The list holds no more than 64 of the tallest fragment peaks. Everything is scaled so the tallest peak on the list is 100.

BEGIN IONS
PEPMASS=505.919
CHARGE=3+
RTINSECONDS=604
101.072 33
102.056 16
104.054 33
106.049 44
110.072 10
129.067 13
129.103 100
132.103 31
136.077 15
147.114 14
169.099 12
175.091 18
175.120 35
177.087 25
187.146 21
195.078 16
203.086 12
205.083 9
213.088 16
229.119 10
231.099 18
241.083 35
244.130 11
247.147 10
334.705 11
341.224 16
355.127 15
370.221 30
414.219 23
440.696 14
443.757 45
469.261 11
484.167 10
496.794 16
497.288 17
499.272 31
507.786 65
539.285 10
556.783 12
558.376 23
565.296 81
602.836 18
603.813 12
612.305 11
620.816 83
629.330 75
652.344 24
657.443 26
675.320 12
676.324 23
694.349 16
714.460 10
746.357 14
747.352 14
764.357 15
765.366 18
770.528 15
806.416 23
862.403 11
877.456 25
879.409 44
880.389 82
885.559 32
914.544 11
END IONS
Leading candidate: EEQDQFALRSHR
Probability: 0.99
Modifications: none | Chemical formula: C63H98N22O22 | Intensity explained: 37% | From protein: Acetyl-CoA acetyltransferase (DEACI_1115, A0A8S0WEZ2) | Position in protein: 173-184 | Organism: Acididesulfobacillus acetoxydans
Peaks accounted for: 175.120 = y1 +R; 334.705 = y5++; 370.221 = y6++ +A; 443.757 = y7++ +F; 507.786 = y8++ +Q; 565.296 = y9++ +D; 629.330 = y10++ +Q; 499.272 = y8-NH3++; 556.783 = y9-NH3++; 620.816 = y10-NH3++; 241.083 = b2-H2O; 484.167 = b4-H2O; 102.056 = a1; 231.099 = a2; 101.072 = immonium Q; 110.072 = immonium H

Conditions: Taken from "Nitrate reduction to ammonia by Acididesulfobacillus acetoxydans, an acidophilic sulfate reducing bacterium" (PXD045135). Organism of origin: Acididesulfobacillus acetoxydans. Sample details: strain: DSM 29876; material: cells; medium: anoxic basal medium with glycerol and yeast extract; time: mid-exponential phase; treatment: sulfate as electron acceptor (20 mM sulfate). Protease used: trypsin. Instrument used: Orbitrap Exploris 480. Fragmentation used: HCD.